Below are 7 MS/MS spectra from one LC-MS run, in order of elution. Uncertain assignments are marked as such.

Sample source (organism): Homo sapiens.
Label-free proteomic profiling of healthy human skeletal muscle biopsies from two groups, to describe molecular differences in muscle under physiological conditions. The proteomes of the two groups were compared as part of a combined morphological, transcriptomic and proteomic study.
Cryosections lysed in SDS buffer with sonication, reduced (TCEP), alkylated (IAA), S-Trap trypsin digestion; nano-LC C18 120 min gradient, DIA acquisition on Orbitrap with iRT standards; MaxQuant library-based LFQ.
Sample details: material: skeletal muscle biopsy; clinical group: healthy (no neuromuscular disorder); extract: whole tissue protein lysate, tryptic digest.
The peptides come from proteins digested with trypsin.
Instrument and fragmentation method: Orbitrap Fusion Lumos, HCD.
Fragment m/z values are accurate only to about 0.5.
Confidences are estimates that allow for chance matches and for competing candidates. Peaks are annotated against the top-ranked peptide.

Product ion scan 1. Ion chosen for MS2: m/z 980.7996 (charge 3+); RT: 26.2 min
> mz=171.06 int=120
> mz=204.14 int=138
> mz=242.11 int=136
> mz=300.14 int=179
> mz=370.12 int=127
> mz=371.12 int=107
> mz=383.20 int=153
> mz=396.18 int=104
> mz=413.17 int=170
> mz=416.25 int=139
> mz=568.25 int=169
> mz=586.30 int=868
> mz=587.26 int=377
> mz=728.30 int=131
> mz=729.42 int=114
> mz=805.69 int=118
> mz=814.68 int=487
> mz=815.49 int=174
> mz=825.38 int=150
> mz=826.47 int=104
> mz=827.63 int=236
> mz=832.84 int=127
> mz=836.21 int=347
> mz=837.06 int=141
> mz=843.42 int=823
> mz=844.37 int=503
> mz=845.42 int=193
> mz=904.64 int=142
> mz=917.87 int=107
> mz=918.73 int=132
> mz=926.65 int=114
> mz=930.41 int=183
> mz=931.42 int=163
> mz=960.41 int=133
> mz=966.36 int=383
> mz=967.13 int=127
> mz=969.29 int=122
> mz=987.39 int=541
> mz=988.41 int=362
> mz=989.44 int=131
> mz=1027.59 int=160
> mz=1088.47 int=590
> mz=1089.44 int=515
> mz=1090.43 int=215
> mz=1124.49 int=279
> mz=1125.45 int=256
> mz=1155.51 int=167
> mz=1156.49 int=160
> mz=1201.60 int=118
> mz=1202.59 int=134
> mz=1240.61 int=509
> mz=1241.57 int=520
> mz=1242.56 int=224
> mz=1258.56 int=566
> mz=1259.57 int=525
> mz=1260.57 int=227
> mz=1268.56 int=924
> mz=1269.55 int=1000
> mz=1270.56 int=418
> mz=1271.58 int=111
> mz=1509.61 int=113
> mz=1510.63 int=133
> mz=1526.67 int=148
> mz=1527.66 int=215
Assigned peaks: none made
ID: no reliable match

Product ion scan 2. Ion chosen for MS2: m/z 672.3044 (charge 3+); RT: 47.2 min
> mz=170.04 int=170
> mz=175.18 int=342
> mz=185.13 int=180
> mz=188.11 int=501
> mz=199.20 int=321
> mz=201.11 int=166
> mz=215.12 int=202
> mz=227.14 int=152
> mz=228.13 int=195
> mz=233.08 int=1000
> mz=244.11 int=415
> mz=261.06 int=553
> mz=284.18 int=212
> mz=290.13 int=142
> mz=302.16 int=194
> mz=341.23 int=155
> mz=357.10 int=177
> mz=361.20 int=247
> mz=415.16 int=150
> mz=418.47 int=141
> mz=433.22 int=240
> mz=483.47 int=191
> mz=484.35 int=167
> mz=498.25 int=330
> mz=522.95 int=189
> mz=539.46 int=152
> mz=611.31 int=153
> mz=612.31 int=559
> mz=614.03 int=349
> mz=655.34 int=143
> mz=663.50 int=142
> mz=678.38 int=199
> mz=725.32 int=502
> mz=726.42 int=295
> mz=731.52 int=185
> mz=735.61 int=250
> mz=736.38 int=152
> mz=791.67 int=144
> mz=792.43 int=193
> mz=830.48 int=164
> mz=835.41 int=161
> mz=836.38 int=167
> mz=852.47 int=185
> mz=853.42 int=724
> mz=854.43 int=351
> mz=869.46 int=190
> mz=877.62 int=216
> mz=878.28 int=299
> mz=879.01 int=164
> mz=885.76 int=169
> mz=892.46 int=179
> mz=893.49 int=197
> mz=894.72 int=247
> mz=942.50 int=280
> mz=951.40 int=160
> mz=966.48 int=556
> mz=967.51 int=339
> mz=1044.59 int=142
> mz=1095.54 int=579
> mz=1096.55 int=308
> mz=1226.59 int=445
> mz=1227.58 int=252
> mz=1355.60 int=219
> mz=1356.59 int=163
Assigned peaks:
y1 175.18
a2 233.08
b2 261.06
y2 290.13
y3 361.20
b4-H2O 415.16
b4 433.22
y4 498.25
y9-H2O++ 539.46
y5 612.31
y10++ 614.03
y11++ 678.38
y6 725.32
y6 iso1 726.42
y12++ 735.61
y7-H2O 835.41
y7-NH3 836.38
y7 853.42
y7 iso1 854.43
y15++ 878.28
y16++ 942.50
y8 966.48
y8 iso1 967.51
y9 1095.54
y9 iso1 1096.55
y10 1226.59
y10 iso1 1227.58
y11 1355.60
y11 iso1 1356.59
ID: MEGDLNEMEIQLNHAN(deam)R, probability 99%
Calculated mass: 2013.8884 Da | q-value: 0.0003 | Residues whose order the peaks leave open: G3-D4

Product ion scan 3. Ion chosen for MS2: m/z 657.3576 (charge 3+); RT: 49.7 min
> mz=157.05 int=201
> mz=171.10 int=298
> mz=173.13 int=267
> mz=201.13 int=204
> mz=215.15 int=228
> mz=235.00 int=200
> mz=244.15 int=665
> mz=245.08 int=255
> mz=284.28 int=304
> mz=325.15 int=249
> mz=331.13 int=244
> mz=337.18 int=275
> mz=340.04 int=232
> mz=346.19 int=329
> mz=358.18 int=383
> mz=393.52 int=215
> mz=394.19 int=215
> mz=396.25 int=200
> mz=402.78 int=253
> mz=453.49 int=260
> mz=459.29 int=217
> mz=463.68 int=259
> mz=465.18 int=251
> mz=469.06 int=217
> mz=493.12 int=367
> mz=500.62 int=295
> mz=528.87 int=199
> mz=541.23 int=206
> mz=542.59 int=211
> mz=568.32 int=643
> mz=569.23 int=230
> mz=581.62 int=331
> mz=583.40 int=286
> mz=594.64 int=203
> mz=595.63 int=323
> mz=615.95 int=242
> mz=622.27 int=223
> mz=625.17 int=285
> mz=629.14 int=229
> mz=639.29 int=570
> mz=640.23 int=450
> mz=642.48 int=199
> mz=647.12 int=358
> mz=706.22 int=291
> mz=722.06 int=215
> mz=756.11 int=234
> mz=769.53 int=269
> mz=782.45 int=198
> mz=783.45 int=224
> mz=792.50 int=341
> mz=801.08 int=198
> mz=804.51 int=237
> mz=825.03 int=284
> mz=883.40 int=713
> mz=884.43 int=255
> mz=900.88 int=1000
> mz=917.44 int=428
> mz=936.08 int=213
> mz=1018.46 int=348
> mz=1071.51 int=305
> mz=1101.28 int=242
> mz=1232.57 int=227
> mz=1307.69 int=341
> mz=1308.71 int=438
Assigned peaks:
b2 171.10
b3 or y2 284.28
b6 583.40
b12++ 647.12
y7 792.50
y16++ 900.88
y17++ 936.08
ID: VALKGNIETN(deam)HNLPPSHK, probability 50%; else VALKGNIETNHNLPPSHK with an M+1 precursor, probability 35%
A deamidated peptide is hard to tell from a heavier isotope of the unmodified one.

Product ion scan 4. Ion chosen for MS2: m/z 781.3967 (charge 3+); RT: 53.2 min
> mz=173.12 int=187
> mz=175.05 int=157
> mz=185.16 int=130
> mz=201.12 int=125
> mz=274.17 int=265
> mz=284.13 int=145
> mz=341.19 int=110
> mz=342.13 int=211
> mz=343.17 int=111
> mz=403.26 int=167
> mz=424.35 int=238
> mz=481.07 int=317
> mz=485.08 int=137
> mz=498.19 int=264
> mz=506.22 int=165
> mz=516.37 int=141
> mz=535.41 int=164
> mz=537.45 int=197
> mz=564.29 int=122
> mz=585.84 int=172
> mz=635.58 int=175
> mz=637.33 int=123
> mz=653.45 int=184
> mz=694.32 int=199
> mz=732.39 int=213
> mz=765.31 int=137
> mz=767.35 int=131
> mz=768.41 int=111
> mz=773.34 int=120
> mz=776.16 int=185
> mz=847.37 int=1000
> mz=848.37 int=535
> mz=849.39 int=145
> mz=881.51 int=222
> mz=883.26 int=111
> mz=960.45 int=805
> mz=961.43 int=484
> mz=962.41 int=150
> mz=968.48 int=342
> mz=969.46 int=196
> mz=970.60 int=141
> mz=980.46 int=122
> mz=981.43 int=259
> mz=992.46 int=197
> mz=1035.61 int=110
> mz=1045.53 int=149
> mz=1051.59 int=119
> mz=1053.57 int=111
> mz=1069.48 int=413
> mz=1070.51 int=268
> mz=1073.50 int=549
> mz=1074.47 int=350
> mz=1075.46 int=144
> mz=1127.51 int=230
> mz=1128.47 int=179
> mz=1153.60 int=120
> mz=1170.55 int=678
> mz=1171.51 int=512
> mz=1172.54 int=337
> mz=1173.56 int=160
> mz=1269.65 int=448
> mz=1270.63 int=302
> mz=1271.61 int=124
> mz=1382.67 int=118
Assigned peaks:
y1 175.05
y2 274.17
y3 403.26
b7++ 424.35
b8++ 481.07
b4 506.22
y4 516.37
y9++ 535.41
b9++ 537.45
y10++ 585.84
y11++ 635.58
b11++ 637.33
y5 653.45
b6 732.39
y6 767.35
b7 847.37
b7 iso1 848.37
y7 881.51
b8 960.45
b8 iso1 961.43
y8 968.48
y8 iso1 969.46
a9 1045.53
y9-H2O 1051.59
y9 1069.48
y9 iso1 1070.51
b9 1073.50
b9 iso1 1074.47
y10-NH3 1153.60
y10 1170.55
y10 iso1 1171.51
y11 1269.65
y11 iso1 1270.63
y12 1382.67
ID: RDFSPEDIIVTTSNNHIEVR, probability 99%
Calculated mass: 2341.1662 Da | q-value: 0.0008 | Specificity: one end was not made by the enzyme | Residues whose order the peaks leave open: R1-S4, P5-E6

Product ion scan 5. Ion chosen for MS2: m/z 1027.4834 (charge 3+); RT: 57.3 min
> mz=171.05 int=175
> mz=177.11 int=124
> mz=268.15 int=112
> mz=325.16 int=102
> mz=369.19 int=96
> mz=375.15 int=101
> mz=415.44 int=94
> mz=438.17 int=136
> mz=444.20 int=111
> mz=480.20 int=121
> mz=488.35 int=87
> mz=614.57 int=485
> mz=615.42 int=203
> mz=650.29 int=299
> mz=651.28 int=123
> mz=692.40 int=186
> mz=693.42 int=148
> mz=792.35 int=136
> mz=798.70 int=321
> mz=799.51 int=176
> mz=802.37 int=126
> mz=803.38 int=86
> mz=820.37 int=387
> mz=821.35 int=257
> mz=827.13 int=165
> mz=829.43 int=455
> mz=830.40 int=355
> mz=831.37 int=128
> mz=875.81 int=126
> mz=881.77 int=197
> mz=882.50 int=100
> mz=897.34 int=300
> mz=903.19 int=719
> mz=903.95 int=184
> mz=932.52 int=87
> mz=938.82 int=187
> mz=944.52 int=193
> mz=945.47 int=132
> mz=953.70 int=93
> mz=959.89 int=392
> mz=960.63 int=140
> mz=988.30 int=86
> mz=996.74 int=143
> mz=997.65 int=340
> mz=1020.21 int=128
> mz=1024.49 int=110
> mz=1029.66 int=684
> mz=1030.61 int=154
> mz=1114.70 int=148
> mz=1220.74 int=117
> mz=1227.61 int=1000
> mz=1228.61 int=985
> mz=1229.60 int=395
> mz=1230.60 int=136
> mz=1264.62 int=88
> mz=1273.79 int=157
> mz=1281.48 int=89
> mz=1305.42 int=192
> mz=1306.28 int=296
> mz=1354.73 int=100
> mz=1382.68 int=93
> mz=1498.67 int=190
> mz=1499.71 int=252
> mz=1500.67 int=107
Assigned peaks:
a2 177.11
b4 or y3 375.15
y7++ 415.44
a5 444.20
y4 488.35
y11++ 614.57
y6 692.40
y15++ 798.70
y16++ 827.13
y7 829.43
y27+++ 903.19
y8 944.52
y8 iso1 945.47
y29+++ 959.89
b11 1024.49
y11 1227.61
b14 1281.48
y26++ 1305.42
y14 1498.67
ID: GFP(ox)GPPGP(ox)DGLP(ox)GSM(ox)GPP(ox)GTPSVDHGFLVTR, probability 30%; else GFP(ox)GPP(ox)GPDGLP(ox)GSM(ox)GP(ox)PGTPSVDHGFLVTR, probability 5%
The fragments leave the site open.

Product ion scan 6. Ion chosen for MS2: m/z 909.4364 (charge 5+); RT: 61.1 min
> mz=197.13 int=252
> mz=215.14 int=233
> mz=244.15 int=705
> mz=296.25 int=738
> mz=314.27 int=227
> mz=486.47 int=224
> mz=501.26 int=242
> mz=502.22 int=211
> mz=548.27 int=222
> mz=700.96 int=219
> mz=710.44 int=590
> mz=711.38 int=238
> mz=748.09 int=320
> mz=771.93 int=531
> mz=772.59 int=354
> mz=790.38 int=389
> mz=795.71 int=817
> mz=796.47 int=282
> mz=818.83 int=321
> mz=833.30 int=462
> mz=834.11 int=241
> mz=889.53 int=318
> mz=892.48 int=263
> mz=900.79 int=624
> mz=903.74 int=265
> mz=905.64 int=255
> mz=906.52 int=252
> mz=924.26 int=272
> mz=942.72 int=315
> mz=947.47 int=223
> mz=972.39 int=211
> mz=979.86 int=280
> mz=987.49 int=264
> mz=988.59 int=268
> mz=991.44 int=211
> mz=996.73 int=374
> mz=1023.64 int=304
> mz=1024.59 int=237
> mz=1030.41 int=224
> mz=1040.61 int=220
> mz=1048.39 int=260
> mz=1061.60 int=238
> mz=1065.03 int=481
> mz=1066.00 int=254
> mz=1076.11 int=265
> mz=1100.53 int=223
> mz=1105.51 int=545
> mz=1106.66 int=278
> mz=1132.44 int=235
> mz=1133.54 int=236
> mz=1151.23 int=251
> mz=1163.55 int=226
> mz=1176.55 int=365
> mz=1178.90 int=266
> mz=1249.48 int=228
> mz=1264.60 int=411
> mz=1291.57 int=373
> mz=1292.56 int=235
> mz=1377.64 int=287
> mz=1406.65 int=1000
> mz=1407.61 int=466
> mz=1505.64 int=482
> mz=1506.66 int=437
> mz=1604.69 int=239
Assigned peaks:
b20+++ 771.93
b21+++ 795.71
y8 833.30
y8 iso1 834.11
y16++ 924.26
b8 972.39
y17++ 988.59
b17++ 996.73
b28+++ 1061.60
b18++ 1065.03
y10 1133.54
b22++ 1249.48
y14 1604.69
ID: RHEAFESDLAAHQDRVEHIAALAQ(deam)ELNELDYHEAASVNSR, probability 25%; else RHEAFESDLAAHQDRVEHIAALAQELNELDYHEAASVNSR with an M+1 precursor, probability 25%; else RHEAFESDLAAHQDRVEHIAALAQELN(deam)ELDYHEAASVNSR, probability 15%; else RHEAFESDLAAHQ(deam)DRVEHIAALAQELNELDYHEAASVNSR, probability 10%

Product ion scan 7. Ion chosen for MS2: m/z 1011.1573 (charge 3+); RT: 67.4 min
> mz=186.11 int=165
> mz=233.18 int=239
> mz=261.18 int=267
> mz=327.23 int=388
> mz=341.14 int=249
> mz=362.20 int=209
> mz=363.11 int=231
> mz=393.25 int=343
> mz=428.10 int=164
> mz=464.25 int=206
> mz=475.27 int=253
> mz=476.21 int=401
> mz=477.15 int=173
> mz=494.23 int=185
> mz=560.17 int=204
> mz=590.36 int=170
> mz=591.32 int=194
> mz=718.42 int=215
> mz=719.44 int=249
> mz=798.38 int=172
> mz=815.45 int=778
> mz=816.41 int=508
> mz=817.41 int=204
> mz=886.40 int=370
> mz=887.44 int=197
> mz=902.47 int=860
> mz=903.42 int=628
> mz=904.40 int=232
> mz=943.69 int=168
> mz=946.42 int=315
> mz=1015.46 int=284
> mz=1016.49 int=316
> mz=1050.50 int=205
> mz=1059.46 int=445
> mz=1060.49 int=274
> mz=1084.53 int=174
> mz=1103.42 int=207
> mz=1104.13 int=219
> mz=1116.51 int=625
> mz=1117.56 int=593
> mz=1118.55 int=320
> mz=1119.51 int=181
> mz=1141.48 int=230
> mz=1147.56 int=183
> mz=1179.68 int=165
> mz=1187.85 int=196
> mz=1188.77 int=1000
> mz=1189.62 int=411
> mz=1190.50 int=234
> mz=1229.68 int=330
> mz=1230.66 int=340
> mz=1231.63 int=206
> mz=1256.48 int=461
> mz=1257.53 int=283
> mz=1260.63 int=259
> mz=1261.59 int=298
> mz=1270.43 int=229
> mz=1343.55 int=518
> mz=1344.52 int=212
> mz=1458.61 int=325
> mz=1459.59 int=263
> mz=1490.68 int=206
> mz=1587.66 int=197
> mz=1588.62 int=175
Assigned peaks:
y3 362.20
b3 393.25
y4 475.27
b4-H2O 476.21
b4-H2O iso1 477.15
b4 494.23
y5 590.36
y6 718.42
y7-NH3 798.38
y7 815.45
y7 iso1 816.41
y8 902.47
y8 iso1 903.42
y9 1015.46
y19++ 1103.42
y10 1116.51
y11 1229.68
y22-H2O++ 1260.63
ID: IC(triox)QTYGLRPC(cam)STNPYITLSPQDINTK, probability 85%
Calculated mass: 3030.4427 Da | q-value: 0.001 | Residues whose order the peaks leave open: I1-Q3, Y5-L7, R8-Y15, N24-K26